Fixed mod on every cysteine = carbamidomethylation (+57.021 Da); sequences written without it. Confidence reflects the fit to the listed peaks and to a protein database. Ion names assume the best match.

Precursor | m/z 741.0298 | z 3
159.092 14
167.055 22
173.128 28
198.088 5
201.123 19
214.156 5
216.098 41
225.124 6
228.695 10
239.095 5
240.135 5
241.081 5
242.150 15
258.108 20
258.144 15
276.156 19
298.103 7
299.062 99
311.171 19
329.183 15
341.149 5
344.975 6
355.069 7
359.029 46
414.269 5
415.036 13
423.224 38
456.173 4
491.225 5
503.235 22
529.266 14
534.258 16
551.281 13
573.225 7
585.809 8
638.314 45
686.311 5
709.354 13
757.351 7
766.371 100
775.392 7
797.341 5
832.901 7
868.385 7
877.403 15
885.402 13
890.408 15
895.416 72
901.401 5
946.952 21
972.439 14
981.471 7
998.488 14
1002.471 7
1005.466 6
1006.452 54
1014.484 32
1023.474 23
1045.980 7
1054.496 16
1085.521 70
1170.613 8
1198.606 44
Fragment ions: [(276.156, "y2"), (423.224, "y3"), (551.281, "y4"), (638.314, "y5"), (709.354, "y6"), (766.371, "y7"), (895.416, "y8"), (1023.474, "y9"), (775.392, "y14(2+)"), (832.901, "y15(2+)"), (890.408, "y16(2+)"), (946.952, "y17(2+)"), (1054.496, "y19(2+)"), (201.123, "b2"), (329.183, "b3"), (1014.484, "b9"), (1085.521, "b10"), (1198.606, "b11"), (258.144, "y2-H2O"), (534.258, "y4-NH3"), (877.403, "y8-H2O"), (1005.466, "y9-H2O"), (1006.452, "y9-NH3"), (503.235, "y9-H2O(2+)"), (1002.471, "y18-NH3(2+)"), (1045.980, "y19-NH3(2+)"), (311.171, "b3-H2O"), (173.128, "a2"), (1170.613, "a11"), (198.088, "int(SQ-H2O)"), (214.156, "int(QL-CO)"), (216.098, "int(SQ)"), (242.150, "int(QL)"), (258.108, "int(QE)")]
Ranking:
* LSQLDDRADALQEGASQFEK (0.99)
PTMs: none; Precursor mass error: +0.8 ppm; Backbone bonds with an ion: 16 of 19; Protein's organism: Caenorhabditis elegans; Residues the ladder does not order: R7-D9, E19-K20

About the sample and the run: Sample source (organism): Caenorhabditis elegans. Recorded for this sample: material: whole animals, neuronal proteins labelled by TurboID; genotype: pan-neuronal pkc-1(A160E) gain of function; pan-neuronal TurboID; time: young adult; extract: streptavidin-enriched proteins, total peptides. Protein digestion was performed with trypsin. MS2 spectra: HCD, acquired on Q Exactive HF.